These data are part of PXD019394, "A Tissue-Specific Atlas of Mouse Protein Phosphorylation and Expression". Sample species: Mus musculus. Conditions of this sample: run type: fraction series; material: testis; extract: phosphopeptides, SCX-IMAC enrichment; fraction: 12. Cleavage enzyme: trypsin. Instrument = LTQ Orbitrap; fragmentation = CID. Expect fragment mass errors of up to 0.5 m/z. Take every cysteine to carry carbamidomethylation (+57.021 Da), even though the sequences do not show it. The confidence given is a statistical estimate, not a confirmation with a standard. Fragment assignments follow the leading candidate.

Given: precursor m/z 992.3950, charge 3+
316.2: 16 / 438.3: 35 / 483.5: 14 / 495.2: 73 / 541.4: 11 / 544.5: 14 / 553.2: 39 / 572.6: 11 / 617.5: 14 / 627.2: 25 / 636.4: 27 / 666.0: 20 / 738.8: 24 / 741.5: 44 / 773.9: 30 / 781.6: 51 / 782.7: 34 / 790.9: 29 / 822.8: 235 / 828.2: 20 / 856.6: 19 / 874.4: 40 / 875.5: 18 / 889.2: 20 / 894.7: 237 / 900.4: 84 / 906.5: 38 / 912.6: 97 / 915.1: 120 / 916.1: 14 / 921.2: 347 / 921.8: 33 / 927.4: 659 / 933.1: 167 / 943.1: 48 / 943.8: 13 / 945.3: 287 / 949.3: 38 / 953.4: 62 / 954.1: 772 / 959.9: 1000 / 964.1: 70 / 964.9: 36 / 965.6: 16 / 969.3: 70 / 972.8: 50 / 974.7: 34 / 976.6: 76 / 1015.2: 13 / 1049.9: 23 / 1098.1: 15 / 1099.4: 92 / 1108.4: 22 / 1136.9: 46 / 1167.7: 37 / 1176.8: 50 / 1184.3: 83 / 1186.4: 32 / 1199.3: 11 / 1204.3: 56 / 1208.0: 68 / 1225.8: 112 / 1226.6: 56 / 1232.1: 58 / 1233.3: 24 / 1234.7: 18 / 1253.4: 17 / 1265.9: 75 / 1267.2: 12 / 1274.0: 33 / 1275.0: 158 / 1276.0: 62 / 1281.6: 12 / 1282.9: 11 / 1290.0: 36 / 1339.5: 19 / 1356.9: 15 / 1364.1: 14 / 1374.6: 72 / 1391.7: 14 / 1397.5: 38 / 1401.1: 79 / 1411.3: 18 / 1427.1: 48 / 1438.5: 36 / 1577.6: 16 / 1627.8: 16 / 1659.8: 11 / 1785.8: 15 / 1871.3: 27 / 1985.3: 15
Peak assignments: none made
ID: unknown
Neutral mass: 2974.163 Da